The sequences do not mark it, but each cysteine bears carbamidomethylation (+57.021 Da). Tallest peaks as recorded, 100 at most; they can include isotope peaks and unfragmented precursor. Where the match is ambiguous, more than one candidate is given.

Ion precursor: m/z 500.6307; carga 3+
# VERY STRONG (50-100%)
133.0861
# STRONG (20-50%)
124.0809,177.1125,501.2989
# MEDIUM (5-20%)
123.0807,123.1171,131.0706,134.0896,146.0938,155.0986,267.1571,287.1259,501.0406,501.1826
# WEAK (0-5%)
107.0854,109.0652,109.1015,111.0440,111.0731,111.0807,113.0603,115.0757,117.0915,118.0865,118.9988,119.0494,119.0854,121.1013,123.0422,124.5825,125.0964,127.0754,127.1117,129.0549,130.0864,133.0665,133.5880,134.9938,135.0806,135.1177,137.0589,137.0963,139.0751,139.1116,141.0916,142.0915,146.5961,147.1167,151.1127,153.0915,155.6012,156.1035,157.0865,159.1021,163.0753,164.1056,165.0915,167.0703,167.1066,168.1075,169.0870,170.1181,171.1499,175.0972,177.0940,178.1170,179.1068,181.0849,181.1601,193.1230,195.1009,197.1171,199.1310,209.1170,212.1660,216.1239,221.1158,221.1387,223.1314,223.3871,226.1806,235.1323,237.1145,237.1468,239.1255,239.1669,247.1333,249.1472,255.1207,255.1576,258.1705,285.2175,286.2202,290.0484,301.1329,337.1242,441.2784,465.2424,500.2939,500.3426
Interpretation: LAPAAPPPLRAGAAAR
Certainty: toss-up
Precursor neutral mass: 1498.870 Da
Matched peaks: 159.1021 y3++; 223.1314 y5++

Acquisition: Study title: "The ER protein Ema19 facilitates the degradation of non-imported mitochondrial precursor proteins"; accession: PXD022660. Species in the dataset: Chlamydomonas reinhardtii and Saccharomyces cerevisiae. Sample details: material: cell lysate; medium: full medium with 2% glucose; extract: GFP-Trap co-immunoprecipitation, on-bead tryptic digest. Digest: trypsin. MS used: Q Exactive HF. Charge deconvolution was applied to those fragments whose charge was readable.